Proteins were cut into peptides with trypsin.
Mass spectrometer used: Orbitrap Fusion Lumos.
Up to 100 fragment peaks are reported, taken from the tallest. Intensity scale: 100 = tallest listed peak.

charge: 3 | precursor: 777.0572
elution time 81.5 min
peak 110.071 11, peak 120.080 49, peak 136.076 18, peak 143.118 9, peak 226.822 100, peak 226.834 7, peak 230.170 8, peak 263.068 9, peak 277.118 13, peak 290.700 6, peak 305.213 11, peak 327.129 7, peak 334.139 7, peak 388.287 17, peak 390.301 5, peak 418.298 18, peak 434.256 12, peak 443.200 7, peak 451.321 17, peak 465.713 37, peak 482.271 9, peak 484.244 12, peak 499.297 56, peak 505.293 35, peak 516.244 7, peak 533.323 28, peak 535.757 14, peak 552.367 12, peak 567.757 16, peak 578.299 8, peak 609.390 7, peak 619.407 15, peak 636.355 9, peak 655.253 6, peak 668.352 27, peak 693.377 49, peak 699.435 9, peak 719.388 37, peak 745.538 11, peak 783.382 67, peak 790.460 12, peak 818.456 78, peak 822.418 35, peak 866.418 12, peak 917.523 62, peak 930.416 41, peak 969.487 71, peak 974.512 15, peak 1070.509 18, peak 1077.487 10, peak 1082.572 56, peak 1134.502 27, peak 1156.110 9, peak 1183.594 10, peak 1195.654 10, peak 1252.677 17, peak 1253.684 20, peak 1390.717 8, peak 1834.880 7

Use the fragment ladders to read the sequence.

Precursor m/z = 777.0572, charge = 3+, neutral mass = 2328.150 Da.

From a start of water plus a proton (19.018), the y ions read from the C-terminal end:
y? 499.297: +480.279 = an open gap
y? 636.355: +137.058 = H
y? 693.377: +57.022 = G
y? 822.418: +129.041 = E
y? 969.487: +147.069 = F
y? 1082.572: +113.085 = L/I
y? 1195.654: +113.082 = L/I
y? 1252.677: +57.023 = G
The gap from the last y ion to the whole peptide (MH+) is 1076.48, which corresponds to an open gap

Reading from the N-terminal end, the b series starts at a proton (1.007):
b1 434.256: +433.249 = E with the terminal +304.21
b2 505.293: +71.037 = A
b3 668.352: +163.059 = Y
b4 783.382: +115.030 = D
b5 930.416: +147.034 = M(+15.99)
b6 1077.487: +147.071 = F
b7 1134.502: +57.015 = G

The steps fix [TMTpro]-EAYDM[Oxidation]FGLLFEGH<480.279>, where a mass stands for residues that they leave open. Any L could be I.

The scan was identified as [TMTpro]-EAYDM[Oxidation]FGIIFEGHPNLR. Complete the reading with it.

480.279 = PNLR (calculated 480.281)
Whole peptide: calculated 2328.153 Da, measured 2328.150.

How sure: firm
Identified fragments:
110.07	imm. H
120.08	imm. F
136.08	imm. Y
263.07	int DM[Oxidation]
277.12	int FE
305.21	cleaved tag
334.14	int FEG
434.26	b1
482.27	y4-NH3
499.30	y4
505.29	b2
636.36	y5
668.35	b3
693.38	y6
783.38	b4
822.42	y7
866.42	b5-CH4SO
930.42	b5
969.49	y8
1070.51	b7-CH4SO
1077.49	b6
1082.57	y9
1134.50	b7
1183.59	b8-CH4SO
1195.65	y10
1252.68	y11
1253.68	y11 iso1